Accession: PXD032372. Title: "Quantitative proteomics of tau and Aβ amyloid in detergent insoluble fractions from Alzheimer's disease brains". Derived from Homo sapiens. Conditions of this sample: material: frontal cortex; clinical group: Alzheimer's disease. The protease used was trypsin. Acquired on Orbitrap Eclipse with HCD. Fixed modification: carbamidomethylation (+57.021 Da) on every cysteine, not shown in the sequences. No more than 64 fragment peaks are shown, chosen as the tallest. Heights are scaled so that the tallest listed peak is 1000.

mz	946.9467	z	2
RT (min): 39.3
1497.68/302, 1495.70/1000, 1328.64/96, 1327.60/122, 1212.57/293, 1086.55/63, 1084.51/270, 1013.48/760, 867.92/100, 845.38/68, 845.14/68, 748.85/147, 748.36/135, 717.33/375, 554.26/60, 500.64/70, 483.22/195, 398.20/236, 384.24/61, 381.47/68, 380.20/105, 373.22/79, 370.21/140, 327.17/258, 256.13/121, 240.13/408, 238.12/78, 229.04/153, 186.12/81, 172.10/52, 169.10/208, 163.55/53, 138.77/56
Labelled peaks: 169.10 internal-PA, 238.12 b3-H2O, 240.13 internal-PAA, 256.13 b3, 327.17 b4, 370.21 a5, 373.22 y3, 380.20 b5-H2O, 398.20 b5, 483.22 internal-PADGAA, 717.33 y6, 748.36 y15^2+, 748.85 y15^2+ isotope, 845.38 y7, 867.92 y18^2+, 1013.48 y9, 1084.51 y10, 1212.57 y12, 1327.60 y13, 1495.70 y15
Likeliest peptide: ASPAAPADGAAPAQPSCPTR (prob. 99%)
Mods: only the fixed ones | Elemental formula: C78H125N25O28S | Monoisotopic mass: 1891.8847 Da | Mass error: -3.1 ppm | Matched intensity: 81% | Bonds covered: 11 of 19 | Protein match: Isoform 2 of Calmodulin-regulated spectrin-associated protein 3 (CAMSAP3, Q9P1Y5-2) | Position in protein: 192-211 | Neutral mass: 1891.879 Da | Order not fixed by the main ion series: A1-S2, P6-A7, G9-A10, P12-A13, P15-C17, P18-R20